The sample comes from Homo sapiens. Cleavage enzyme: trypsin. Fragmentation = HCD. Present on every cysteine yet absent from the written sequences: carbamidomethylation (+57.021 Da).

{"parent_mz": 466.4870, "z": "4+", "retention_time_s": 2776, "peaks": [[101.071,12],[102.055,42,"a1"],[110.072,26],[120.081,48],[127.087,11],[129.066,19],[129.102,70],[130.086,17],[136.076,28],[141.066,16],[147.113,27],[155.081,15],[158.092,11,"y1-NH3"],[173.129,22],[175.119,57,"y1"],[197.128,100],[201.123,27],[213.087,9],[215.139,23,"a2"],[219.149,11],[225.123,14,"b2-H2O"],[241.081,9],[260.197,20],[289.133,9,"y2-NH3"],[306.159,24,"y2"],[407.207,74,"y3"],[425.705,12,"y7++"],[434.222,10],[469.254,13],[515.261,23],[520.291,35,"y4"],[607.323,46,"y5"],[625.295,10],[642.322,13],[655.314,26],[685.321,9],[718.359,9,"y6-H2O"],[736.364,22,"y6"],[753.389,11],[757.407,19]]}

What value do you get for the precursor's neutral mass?
1861.919 Da, found by subtracting 1.00728 from the m/z and multiplying the difference by 4.

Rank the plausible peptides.
ELEELRDKNESLTMR [confident, 99%]